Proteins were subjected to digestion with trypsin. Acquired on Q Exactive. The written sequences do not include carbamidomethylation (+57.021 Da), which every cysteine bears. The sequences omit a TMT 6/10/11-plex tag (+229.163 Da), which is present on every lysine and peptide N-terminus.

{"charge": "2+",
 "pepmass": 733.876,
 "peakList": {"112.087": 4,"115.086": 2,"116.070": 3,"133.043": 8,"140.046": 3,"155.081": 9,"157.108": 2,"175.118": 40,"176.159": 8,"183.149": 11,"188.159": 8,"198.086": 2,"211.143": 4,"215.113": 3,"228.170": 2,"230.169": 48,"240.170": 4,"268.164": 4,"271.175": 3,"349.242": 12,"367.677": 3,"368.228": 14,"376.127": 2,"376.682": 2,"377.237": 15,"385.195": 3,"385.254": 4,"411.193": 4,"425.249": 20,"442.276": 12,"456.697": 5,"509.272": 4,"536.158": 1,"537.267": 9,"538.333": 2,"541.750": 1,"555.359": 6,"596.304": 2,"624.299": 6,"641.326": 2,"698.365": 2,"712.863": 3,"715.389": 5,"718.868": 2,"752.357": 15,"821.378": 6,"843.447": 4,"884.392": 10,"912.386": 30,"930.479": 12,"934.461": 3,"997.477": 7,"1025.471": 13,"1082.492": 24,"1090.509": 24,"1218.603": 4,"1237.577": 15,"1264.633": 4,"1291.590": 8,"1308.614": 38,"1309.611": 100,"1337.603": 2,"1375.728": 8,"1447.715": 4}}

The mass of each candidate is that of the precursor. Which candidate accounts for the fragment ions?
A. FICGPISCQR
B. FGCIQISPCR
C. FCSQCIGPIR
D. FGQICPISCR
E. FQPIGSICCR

FCSQCIGPIR (C).

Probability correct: 0.99
Peak identities:
112.087,imm(R-NH3)
133.043,imm(C(cam))
155.081,internal-GP
157.108,y1-H2O+
175.118,y1+
183.149,internal-PI-CO
211.143,internal-PI
230.169,whole tag
268.164,internal-IGP
271.175,y2-NH3+
349.242,a1+
368.228,y3-NH3+
376.127,internal-CSQ
377.237,b1+
385.254,y3+
425.249,y4-NH3+
442.276,y4+
509.272,a2+
536.158,internal-CSQC
537.267,b2+
538.333,y5-NH3+
555.359,y5+
596.304,a3+
624.299,b3+
698.365,y6-NH3+
715.389,y6+
752.357,b4+
843.447,y7+
884.392,a5+
912.386,b5+
930.479,y8+
997.477,a6+
1025.471,b6+
1082.492,b7+
1090.509,y9+